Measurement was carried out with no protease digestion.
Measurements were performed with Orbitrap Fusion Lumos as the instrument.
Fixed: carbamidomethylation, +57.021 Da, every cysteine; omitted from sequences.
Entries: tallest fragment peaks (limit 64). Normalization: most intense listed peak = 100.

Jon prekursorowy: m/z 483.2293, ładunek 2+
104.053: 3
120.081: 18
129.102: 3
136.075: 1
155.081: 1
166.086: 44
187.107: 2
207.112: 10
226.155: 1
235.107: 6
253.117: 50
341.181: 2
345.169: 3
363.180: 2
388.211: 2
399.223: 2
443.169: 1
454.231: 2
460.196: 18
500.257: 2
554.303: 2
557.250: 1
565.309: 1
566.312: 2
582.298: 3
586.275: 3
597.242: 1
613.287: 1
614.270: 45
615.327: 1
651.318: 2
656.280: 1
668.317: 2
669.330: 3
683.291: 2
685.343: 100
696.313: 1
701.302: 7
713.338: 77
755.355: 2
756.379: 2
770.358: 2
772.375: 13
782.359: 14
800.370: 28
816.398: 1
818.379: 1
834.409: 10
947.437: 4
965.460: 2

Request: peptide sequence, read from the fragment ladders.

For precursor m/z 483.2293 and charge 2+: neutral mass 964.444 Da.

y series | from C-terminus | start H2O + H+ (19.018):
y1 166.086: +147.068 = F
y2 253.117: +87.031 = S
y 834.409: +581.292 = unidentified residues
How far from the last y ion to MH+? 131.04 = M

b series, N-terminal end first, starting from the mass of a proton (1.007):
b 345.169: +344.162 = unidentified residues
b 460.196: +115.027 = D
b 557.250: +97.054 = P
b 614.270: +57.020 = G
b 713.338: +99.068 = V
b 800.370: +87.032 = S
Going from the last b ion to the whole peptide (MH+ minus water): 147.07 = F

Given the precursor mass, the b ion at 345.169 and the y ion at 834.409 break bonds that are 213.12 apart: a gap, perhaps G + R, or N + V

Result: M<213.12>DPGVSF, incomplete where a mass is shown.

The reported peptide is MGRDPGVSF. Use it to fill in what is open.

- GR: calculated 213.123, observed 213.12
Peptide mass: 964.444 Da (calculated).

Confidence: 99%
Marked peaks: y1 +F at 166.086; y2 +S at 253.117; y8 at 834.409; b3 +MGR at 345.169; b4 +D at 460.196; b5 +P at 557.250; b6 +G at 614.270; b7 +V at 713.338; b8 +S at 800.370; y2-H2O at 235.107; y8-H2O at 816.398; b4-NH3 at 443.169; b6-NH3 at 597.242; b7-NH3 at 696.313; b8-H2O at 782.359; a6 at 586.275; a7 at 685.343; a8 at 772.375; int(PG) at 155.081; int(VS) at 187.107; int(PGVS) at 341.181; immonium M at 104.053; immonium F at 120.081